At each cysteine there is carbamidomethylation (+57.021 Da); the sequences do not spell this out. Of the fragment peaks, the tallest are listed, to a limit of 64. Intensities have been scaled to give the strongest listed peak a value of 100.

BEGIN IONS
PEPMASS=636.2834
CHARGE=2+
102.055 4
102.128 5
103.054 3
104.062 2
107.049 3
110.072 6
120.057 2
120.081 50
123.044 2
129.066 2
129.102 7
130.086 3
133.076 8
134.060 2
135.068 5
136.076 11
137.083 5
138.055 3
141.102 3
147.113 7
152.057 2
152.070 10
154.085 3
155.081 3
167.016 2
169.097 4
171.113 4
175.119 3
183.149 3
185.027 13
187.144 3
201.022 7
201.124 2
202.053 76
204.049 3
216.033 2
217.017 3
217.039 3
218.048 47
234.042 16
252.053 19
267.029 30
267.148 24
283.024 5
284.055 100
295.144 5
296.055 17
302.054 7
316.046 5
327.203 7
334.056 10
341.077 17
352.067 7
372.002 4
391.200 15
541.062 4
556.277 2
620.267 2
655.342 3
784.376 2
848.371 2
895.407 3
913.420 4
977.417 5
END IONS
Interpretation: FFEEVNDPM[Oxidation]K
Chance of being right: 0.99
Runners-up: -
Elemental formula: C57H82N12O19S | Share of listed intensity explained: 22% | Bonds covered: 5 of 9 | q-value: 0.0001 | Neutral mass: 1270.552 Da | Order not fixed by the main ion series: E4-V5, N6-D7, P8-M9
Fragment annotation: 147.113 = y1 +K, 391.200 = y3 +PM[Oxidation], 620.267 = y5 +ND, 848.371 = y7 +EV, 977.417 = y8 +E, 295.144 = b2 +FF, 129.102 = y1-H2O, 130.086 = y1-NH3, 327.203 = y3-CH4SO, 655.342 = y6-CH4SO, 784.376 = y7-CH4SO, 913.420 = y8-CH4SO, 267.148 = a2, 102.055 = immonium E, 120.081 = immonium F

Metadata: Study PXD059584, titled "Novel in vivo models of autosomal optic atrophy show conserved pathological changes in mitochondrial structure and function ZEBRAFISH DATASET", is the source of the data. Derived from Danio rerio. Recorded for this sample: material: larval heads. The protein sample was treated with trypsin for digestion. Spectra were acquired on Q Exactive. Fragment m/z values are singly charged equivalents where a charge could be assigned, and as recorded otherwise.